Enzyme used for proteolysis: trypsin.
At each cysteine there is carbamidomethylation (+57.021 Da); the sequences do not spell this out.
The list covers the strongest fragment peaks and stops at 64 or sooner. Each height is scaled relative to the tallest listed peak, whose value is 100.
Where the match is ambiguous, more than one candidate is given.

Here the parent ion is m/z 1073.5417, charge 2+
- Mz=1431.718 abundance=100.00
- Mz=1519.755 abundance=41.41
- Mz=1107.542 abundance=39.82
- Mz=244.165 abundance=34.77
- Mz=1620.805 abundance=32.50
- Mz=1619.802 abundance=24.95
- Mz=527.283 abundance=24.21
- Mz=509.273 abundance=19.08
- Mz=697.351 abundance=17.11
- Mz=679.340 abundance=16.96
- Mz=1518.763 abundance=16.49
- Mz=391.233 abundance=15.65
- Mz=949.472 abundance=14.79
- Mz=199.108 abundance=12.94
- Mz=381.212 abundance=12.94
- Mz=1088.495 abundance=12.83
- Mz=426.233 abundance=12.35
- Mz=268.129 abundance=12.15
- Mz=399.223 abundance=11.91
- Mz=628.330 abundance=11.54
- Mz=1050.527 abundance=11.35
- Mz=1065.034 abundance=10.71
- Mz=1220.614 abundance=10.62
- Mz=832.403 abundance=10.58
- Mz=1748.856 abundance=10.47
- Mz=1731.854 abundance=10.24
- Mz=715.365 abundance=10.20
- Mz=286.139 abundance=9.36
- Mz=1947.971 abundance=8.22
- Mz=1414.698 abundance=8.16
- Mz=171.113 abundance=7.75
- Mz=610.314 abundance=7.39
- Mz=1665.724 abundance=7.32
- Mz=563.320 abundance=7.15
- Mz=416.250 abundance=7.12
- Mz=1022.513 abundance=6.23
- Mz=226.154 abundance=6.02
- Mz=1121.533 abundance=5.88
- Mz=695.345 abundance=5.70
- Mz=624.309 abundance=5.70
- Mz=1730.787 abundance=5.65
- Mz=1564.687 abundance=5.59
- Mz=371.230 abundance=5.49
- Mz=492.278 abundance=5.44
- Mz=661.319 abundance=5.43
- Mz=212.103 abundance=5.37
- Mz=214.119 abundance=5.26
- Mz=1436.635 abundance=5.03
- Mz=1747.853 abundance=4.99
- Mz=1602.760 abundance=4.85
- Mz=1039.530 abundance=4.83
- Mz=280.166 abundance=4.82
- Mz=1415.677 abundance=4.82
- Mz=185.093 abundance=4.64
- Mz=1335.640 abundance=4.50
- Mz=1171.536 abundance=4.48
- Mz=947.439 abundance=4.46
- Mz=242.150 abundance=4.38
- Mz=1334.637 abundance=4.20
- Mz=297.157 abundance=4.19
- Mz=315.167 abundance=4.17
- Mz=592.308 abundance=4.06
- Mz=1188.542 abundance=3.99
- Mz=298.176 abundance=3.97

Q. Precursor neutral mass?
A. 2145.069 Da = 2 × (m/z − 1.00728).

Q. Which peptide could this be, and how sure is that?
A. TPSLQTSPNLGTGSNQATFPK
Confidence: high

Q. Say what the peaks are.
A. y_2 (244.165), y_3 (391.233), y_4 (492.278), y_5 (563.320), y_9 (949.472), y_10 (1050.527), y_11 (1107.542), y_12 (1220.614), y_14 (1431.718), y_15 (1518.763), y_16 (1619.802), y_17 (1747.853), y_19 (1947.971), b_2 (199.108), b_3 (286.139), b_4 (399.223), b_5 (527.283), b_6 (628.330), b_7 (715.365), b_10 (1039.530), y_2-18 (226.154), y_14-17 (1414.698), y_16-17 (1602.760), b_3-18 (268.129), b_4-18 (381.212), b_5-18 (509.273), b_6-18 (610.314), b_7-18 (697.351), b_10-17 (1022.513), a_2 (171.113), a_4 (371.230), precursor-17^2+ (1065.034), int PS (185.093), int PN (212.103), int LQ (242.150), int PSL-18 (280.166), int PSL (298.176), int PSLQ (426.233), y_16 isotope (1620.805)

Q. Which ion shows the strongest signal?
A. Peak at m/z 1431.718, assigned y_14: the last 14 residues (PNLGTGSNQATFPK), charge 1+.